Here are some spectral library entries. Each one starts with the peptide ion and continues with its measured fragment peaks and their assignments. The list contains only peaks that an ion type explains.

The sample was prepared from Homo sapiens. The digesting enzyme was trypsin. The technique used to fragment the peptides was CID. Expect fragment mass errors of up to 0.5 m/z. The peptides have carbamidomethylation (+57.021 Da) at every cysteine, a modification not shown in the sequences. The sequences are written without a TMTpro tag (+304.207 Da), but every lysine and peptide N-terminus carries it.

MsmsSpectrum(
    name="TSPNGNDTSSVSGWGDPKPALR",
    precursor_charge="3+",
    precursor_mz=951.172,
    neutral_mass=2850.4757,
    data=[(406.41, 28, "b1"), (456.36, 68, "y4"), (493.58, 999, "b2 or y6^2"), (550.98, 24, "y7^2"), (701.22, 37, "y10^2"), (744.77, 66, "y11^2"), (875.72, 32, "b6"), (931.73, 175, "y15^2"), (985.81, 238, "y6"), (986.73, 139, "y6 13C"), (990.64, 93, "b7"), (991.61, 61, "b7 13C"), (1100.87, 25, "y7"), (1157.89, 52, "y8"), (1158.98, 39, "y8 13C"), (1224.08, 94, "y21^2"), (1265.61, 25, "b10"), (1451.93, 27, "b12"), (1488.13, 40, "y11"), (1489.02, 40, "y11 13C"), (1867.14, 155, "b16"), (1868.08, 196, "b16 13C")]
)
Match confidence: very high, 99%

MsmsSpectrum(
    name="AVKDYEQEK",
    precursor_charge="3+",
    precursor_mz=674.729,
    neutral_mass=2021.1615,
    data=[(376.41, 78, "b1"), (451.42, 170, "y1"), (475.47, 70, "b2"), (511.99, 999, "b4^2"), (580.49, 112, "y2"), (593.41, 157, "b5^2"), (658.12, 344, "b6^2"), (708.58, 90, "y3"), (722.17, 114, "b7^2"), (774.60, 136, "y7^2"), (786.55, 221, "b8^2"), (824.27, 196, "y8^2"), (837.57, 102, "y4"), (1000.73, 389, "y5"), (1001.69, 55, "y5 13C")]
)
Match confidence: very high, 99%

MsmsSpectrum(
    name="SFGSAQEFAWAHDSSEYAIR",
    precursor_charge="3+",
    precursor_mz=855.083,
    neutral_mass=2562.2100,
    data=[(506.47, 776, "b7^2"), (522.34, 241, "y4"), (539.53, 581, "b2 or y9^2"), (668.05, 310, "y11^2"), (683.46, 237, "b4"), (703.63, 327, "y12^2"), (708.61, 325, "b10^2"), (754.56, 308, "b5"), (812.70, 427, "b12^2"), (825.40, 826, "y7"), (826.52, 293, "y7 13C"), (870.34, 425, "b13^2"), (882.54, 287, "b6"), (904.61, 206, "b14-H2O^2"), (905.52, 276, "y15^2"), (913.72, 204, "b14^2"), (940.56, 689, "y8"), (941.55, 372, "y8 13C"), (1011.63, 698, "b7"), (1012.64, 278, "b7 13C"), (1021.74, 321, "b16^2"), (1077.59, 981, "y9"), (1078.62, 598, "y9 13C"), (1138.68, 212, "b18^2"), (1148.71, 999, "y10"), (1149.68, 594, "y10 13C"), (1158.65, 244, "b8"), (1159.68, 182, "b8 13C"), (1229.71, 535, "b9"), (1230.77, 477, "b9 13C"), (1334.73, 274, "y11"), (1486.95, 179, "b11")]
)
Match confidence: very high, 99%

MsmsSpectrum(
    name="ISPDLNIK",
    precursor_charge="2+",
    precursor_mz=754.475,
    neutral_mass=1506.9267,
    data=[(390.37, 247, "a1"), (418.34, 810, "b1"), (451.36, 869, "y1"), (452.40, 153, "y1 13C"), (505.41, 491, "b2"), (506.49, 101, "b2 13C"), (564.47, 289, "y2"), (678.55, 257, "y3"), (717.59, 690, "b4"), (718.70, 197, "b4 13C"), (745.77, 657, "p-H2O^2"), (791.61, 852, "y4"), (792.79, 150, "y4 13C"), (830.50, 167, "b5"), (906.66, 201, "y5"), (944.49, 436, "b6"), (1003.75, 766, "y6"), (1057.78, 459, "b7"), (1058.83, 112, "b7 13C"), (1090.73, 999, "y7"), (1091.68, 253, "y7 13C")]
)
Match confidence: very high, 99%

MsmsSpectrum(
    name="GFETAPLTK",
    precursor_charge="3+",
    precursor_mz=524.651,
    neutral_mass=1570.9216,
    data=[(361.32, 39, "b4-H2O^2"), (370.37, 27, "b4^2"), (372.91, 356, "y4-H2O^2"), (381.85, 999, "y4^2"), (396.82, 212, "b5-H2O^2"), (405.87, 110, "b5^2"), (417.53, 49, "y5^2"), (451.37, 249, "y1"), (452.32, 31, "y1 13C"), (454.47, 111, "b6^2"), (511.00, 169, "b7^2"), (518.74, 83, "p-H2O^3"), (552.44, 211, "y2"), (553.43, 29, "y2 13C"), (561.47, 480, "b8^2"), (739.50, 38, "b4"), (744.61, 31, "y4-H2O"), (745.63, 14, "y4-H2O 13C"), (762.68, 149, "y4"), (763.66, 26, "y4 13C"), (810.55, 579, "b5"), (811.54, 120, "b5 13C")]
)
Match confidence: very high, 98%